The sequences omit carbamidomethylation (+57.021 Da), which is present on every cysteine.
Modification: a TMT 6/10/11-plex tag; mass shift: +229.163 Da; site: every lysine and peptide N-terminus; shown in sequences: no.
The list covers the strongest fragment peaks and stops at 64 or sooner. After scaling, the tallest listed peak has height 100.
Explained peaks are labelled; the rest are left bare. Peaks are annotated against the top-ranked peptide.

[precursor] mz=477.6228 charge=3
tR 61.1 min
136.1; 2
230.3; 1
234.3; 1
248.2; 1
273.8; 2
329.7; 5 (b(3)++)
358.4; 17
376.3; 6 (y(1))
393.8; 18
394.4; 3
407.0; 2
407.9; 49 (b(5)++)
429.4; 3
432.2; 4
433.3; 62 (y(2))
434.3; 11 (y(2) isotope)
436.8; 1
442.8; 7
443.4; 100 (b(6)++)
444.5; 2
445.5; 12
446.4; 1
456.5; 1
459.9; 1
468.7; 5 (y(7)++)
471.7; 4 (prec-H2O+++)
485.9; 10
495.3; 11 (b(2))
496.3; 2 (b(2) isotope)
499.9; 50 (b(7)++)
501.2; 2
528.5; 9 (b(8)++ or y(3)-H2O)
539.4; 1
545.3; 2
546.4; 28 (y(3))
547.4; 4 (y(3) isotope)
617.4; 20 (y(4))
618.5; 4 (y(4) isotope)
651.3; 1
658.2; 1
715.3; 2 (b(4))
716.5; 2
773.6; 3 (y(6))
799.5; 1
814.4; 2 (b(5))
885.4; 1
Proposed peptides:
#1 QHYGVALGK - 0.99
Formula: C60[13C]8H109N15[15N]2O16 | Calculated monoisotopic mass: 1429.8447 Da | Precursor error: +1.3 ppm | Share of listed intensity explained: 79% | Bond coverage: 7 of 8 | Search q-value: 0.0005 | Protein match: 40S ribosomal protein S8 (PAPYR_8712, A0ABQ8UH82) | Taxon: Paratrimastix pyriformis | Termini: one end was not made by the enzyme | Residues whose order the peaks leave open: Q1-H2

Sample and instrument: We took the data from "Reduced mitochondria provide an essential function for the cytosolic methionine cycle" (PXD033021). This one is from Paratrimastix pyriformis. Experimental condition: material: cells; tmt channels: differential centrifugation subcellular fractions (LOPIT). Digest: trypsin. These are CID spectra acquired on Orbitrap Fusion. MS2 resolution: low (0.5 m/z tolerance).